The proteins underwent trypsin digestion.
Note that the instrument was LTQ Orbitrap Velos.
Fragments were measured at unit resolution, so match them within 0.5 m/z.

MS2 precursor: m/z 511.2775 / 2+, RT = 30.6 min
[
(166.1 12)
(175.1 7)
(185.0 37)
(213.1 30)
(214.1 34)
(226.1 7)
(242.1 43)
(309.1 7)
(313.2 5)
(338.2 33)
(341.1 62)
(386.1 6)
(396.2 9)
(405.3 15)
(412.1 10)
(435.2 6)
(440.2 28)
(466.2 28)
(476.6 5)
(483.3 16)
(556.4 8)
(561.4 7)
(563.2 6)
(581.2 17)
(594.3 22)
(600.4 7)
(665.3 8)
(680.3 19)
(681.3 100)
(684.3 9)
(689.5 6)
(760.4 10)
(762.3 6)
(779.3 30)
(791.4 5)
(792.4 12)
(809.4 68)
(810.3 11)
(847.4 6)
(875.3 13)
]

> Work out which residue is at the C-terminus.
R (arginine).

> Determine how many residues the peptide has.
Number of residues: 8.

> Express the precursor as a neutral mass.
Applying (m/z − 1.00728) × 2 yields 1020.540 Da.

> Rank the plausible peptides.
1) VLQSQQYR: almost certain, 99%

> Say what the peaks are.
175.1 is y1; 185.0 is a2; 213.1 is b2; 313.2 is a3; 338.2 is y2; 341.1 is b3 or y5++; 396.2 is y6-H2O++; 405.3 is y6++; 466.2 is y3; 556.4 is b5; 594.3 is y4; 681.3 is y5; 684.3 is b6; 791.4 is y6-H2O; 792.4 is y6-NH3; 809.4 is y6; 810.3 is y6 M+1; 847.4 is b7

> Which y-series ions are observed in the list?
y1, y2, y3, y4, y5 and y6.